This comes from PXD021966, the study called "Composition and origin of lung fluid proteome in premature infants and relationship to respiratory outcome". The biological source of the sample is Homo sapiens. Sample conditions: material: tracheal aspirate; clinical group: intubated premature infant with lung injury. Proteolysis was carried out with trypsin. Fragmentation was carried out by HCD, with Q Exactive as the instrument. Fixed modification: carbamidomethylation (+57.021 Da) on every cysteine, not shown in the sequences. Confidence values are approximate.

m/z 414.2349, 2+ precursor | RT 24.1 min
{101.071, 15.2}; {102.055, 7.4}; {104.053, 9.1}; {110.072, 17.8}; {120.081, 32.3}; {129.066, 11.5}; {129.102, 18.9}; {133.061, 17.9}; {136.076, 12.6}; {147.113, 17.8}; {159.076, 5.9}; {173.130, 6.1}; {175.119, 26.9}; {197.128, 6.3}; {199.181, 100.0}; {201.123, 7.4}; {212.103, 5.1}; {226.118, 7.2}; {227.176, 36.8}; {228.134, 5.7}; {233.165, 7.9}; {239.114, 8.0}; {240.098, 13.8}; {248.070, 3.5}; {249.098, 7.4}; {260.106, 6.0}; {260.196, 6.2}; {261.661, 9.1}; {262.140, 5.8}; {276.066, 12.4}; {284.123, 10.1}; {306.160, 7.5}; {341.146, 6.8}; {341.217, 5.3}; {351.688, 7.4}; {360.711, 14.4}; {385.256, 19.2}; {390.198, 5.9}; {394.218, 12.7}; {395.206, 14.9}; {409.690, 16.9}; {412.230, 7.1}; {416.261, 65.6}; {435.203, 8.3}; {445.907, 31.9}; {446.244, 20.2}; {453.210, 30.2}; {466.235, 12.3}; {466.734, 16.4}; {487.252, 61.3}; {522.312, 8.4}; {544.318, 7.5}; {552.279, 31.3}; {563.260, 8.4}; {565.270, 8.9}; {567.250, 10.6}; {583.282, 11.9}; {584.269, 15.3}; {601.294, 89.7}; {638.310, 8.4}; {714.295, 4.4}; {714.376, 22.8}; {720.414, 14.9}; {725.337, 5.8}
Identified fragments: 199.181 = a2, 601.294 = y5, 487.252 = y4, 227.176 = b2, 714.376 = y6, 129.102 = y1-H2O, 147.113 = y1, 584.269 = y5-NH3, 101.071 = imm(Q), 583.282 = y5-H2O, 341.146 = PQD internal, 390.198 = y3, 262.140 = y2, 341.217 = b3
Candidate sequences:
- LLNPQDK (confidence 99%)
Modifications: none
Chemical formula: C36H62N10O12
Calculated monoisotopic mass: 826.4549 Da
Precursor error: +0.5 ppm
Intensity explained: 39%
Backbone bonds with an ion: 6 of 6
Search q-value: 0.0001
From protein: Polymeric immunoglobulin receptor (PIGR, P01833)
Taxon: Homo sapiens
Measured neutral mass: 826.455 Da
Order not shown by the fragments: none